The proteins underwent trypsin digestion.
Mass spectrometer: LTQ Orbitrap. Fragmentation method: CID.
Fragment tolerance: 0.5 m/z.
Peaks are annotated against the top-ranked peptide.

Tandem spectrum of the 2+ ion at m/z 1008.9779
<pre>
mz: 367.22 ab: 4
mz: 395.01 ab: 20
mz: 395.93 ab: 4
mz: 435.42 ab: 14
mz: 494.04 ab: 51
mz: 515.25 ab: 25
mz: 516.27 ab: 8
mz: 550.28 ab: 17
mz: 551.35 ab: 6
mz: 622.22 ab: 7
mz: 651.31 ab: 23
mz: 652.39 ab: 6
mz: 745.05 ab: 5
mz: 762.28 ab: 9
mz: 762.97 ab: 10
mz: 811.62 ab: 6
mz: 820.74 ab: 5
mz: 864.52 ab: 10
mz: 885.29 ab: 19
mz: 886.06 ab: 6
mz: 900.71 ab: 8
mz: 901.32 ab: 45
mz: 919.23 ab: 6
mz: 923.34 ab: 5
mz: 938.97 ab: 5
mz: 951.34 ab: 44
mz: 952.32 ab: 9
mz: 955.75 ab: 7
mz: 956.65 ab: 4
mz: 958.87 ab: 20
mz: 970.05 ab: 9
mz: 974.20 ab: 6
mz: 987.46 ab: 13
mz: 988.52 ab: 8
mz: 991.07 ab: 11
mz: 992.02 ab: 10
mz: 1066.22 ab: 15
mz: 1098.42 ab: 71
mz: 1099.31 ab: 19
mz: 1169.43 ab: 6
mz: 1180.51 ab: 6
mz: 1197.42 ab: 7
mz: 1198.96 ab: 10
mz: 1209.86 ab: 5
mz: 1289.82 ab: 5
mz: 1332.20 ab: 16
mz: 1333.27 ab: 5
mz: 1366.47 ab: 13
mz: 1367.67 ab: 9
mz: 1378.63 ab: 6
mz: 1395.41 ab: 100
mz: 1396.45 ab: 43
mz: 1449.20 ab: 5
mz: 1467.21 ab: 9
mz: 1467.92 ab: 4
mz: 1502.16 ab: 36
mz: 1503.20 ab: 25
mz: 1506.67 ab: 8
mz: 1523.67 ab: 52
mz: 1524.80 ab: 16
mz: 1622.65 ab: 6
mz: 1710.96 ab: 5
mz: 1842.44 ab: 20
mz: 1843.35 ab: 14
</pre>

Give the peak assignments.
550.28 -> y4; 651.31 -> y5; 864.52 -> y7; 951.34 -> y8; 1098.42 -> y9; 1197.42 -> y10; 1395.41 -> y12; 1523.67 -> y13; 762.28 -> y13++; 1622.65 -> y14; 885.29 -> y15++; 958.87 -> y16++; 395.01 -> b3; 494.04 -> b4; 622.22 -> b5; 919.23 -> b8; 1066.22 -> b9; 1366.47 -> b12; 1180.51 -> y10-NH3; 1378.63 -> y12-NH3; 1506.67 -> y13-NH3; 901.32 -> b8-H2O; 367.22 -> a3; 395.93 -> b3 isotope; 551.35 -> y4 isotope; 652.39 -> y5 isotope; 952.32 -> y8 isotope; 1099.31 -> y9 isotope; 1367.67 -> b12 isotope; 1396.45 -> y12 isotope; 1524.80 -> y13 isotope

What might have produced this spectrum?
(carb)-GFFVQPTVFSNVTDEMR
Assignment confidence: 90%
Runners-up: nothing close